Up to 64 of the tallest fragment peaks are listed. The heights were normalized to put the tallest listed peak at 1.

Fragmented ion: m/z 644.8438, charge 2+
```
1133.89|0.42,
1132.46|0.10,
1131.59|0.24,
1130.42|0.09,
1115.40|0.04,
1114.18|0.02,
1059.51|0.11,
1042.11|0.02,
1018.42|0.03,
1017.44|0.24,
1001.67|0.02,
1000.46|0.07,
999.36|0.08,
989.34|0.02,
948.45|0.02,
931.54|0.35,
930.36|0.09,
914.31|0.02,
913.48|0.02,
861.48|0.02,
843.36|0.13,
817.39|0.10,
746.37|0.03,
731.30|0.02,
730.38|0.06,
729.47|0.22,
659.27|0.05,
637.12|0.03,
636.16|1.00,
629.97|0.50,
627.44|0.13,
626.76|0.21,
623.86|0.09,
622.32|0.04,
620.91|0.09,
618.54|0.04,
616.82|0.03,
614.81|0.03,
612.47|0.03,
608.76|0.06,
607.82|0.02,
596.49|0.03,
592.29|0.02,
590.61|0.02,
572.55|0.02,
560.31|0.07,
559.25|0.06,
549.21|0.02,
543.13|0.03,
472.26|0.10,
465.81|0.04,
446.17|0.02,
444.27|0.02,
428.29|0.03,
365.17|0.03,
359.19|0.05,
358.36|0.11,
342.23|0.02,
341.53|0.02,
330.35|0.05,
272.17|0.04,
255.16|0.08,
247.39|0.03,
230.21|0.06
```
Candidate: [TMT6plex]-QNSAVNSSPR (very strong)
Elemental formula: C49[13C]4H90N17[15N]O19; Error: -0.3 ppm; Bond coverage: 8 of 9; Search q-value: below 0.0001; From protein: Regulator of G-protein signaling 12 (Rgs12, Q8CGE9); Residues: 1123-1132; Species: Mus musculus; Stretches of unproven order: P9-R10
Identified fragments: 255.16 (y2-NH3), 272.17 (y2), 342.23 (y3-NH3), 358.36 (b1), 428.29 (y4-H2O), 444.27 (a2), 446.17 (y4), 472.26 (b2), 559.25 (b3), 560.31 (y5), 612.47 (b4-H2O), 629.97 (b4), 636.16 (precursor-H2O²⁺), 659.27 (y6), 729.47 (b5), 817.39 (y8), 843.36 (b6), 930.36 (b7), 931.54 (y9), 999.36 (b8-H2O), 1017.44 (b8), 1018.42 (b8+i)

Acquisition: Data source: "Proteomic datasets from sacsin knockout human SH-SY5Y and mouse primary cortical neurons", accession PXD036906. Sample origin: Mus musculus. The protease here was trypsin. The method of fragmentation was CID. MS2 resolution: low (0.5 m/z tolerance).